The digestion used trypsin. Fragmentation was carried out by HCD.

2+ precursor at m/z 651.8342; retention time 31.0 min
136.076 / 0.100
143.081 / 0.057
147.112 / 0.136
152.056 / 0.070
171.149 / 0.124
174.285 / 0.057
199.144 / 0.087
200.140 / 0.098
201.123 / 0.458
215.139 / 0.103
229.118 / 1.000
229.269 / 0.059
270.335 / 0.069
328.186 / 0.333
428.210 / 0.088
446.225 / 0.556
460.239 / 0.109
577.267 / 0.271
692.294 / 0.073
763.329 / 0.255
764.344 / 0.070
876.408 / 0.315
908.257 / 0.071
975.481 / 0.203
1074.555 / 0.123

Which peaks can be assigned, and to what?
147.11 y1
171.15 int. VV-CO
199.14 int. VV
201.12 a2
229.12 b2
328.19 b3
428.21 y4-H2O
446.23 y4
577.27 y5
692.29 y6
763.33 y7
876.41 y8
975.48 y9
1074.56 y10

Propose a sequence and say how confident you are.
VEVVLADMPSDK
Chance of being right: 99%

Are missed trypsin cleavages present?
Zero missed sites.

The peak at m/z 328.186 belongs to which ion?
m/z 328.186 is due to b3, that is, the first 3 residues (VEV), charge 1+.

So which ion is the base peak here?
m/z 229.118 is due to b2, that is, the first 2 residues (VE), charge 1+.